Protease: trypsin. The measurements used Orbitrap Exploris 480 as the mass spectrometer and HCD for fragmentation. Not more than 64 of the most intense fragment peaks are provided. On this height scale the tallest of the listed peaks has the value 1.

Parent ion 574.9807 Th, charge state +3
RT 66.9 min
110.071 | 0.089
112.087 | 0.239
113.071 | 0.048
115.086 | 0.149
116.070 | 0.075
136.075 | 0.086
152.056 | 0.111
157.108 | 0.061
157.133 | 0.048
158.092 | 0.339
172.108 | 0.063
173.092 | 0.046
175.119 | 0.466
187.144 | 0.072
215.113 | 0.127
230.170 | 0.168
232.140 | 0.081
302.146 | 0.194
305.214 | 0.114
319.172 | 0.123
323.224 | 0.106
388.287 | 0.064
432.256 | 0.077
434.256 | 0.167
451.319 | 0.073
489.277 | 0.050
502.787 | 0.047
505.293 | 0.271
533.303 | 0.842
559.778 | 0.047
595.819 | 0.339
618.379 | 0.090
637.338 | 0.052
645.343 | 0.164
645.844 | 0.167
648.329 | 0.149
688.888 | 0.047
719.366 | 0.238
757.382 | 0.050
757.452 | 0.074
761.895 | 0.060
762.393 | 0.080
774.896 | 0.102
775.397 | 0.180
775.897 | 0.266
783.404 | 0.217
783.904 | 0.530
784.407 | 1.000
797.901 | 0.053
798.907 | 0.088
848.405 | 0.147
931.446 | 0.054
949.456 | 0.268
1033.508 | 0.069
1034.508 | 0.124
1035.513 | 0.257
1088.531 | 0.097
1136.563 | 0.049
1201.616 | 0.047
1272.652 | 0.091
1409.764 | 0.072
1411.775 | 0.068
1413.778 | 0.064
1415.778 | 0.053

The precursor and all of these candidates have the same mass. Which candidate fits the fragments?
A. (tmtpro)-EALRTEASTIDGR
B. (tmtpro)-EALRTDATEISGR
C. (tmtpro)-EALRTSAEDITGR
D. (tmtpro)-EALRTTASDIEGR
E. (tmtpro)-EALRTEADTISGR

Result: E, (tmtpro)-EALRTEADTISGR.

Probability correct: 0.99
Fragment assignments: 112.09 R-NH3 immonium; 157.11 y1-H2O; 158.09 y1-NH3; 175.12 y1; 215.11 y2-NH3; 232.14 y2; 302.15 y3-NH3; 305.21 intact tag; 319.17 y3; 432.26 y4; 434.26 b1; 502.79 b6++; 505.29 b2; 533.30 y5; 595.82 b8++; 618.38 b3; 637.34 b9-H2O++; 645.34 y12++; 645.84 y12++ iso1; 648.33 y6; 719.37 y7; 757.45 b4-NH3; 848.41 y8; 931.45 y9-H2O; 949.46 y9; 1088.53 y10-NH3; 1201.62 y11-NH3; 1272.65 y12-NH3